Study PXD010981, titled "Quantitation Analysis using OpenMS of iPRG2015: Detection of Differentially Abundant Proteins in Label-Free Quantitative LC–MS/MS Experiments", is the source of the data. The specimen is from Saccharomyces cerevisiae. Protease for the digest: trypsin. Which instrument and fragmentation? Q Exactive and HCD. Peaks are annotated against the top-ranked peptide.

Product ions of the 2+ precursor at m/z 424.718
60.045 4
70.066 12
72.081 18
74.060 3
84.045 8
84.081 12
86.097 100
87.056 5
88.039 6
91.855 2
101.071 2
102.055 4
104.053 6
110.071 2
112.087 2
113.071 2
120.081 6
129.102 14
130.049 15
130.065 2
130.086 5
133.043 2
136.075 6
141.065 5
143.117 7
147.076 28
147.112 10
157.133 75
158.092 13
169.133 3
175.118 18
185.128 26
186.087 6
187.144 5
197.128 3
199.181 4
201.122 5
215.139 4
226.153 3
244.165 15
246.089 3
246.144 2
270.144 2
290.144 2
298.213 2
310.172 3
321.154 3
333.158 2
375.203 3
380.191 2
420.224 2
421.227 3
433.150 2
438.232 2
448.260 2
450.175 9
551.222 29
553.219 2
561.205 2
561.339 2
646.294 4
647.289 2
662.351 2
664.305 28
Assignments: 74.060 is immonium T | 86.097 is immonium L/I | 88.039 is immonium D | 112.087 is immonium R-NH3 | 133.043 is immonium C(cam) | 157.133 is a2 | 158.092 is y1-NH3 | 175.118 is y1 | 185.128 is b2 | 187.144 is internal LT-CO | 197.128 is internal LT-H2O | 215.139 is internal LT | 290.144 is y2 | 298.213 is b3 | 380.191 is y6-H2O++ | 433.150 is y3-NH3 | 450.175 is y3 | 551.222 is y4 | 646.294 is y5-H2O | 664.305 is y5
Candidates: {"ALLTC[Carbamidomethyl]DR": "99%"}
Chemical formula: C34H61N11O12S
Calculated mass: 847.4222 Da
Matched intensity: 58%
Bond coverage: 5 of 6
Source protein: Serine/threonine-protein phosphatase T (PPT1, P53043)
Species: Saccharomyces cerevisiae
Order not shown by the fragments: A1-L2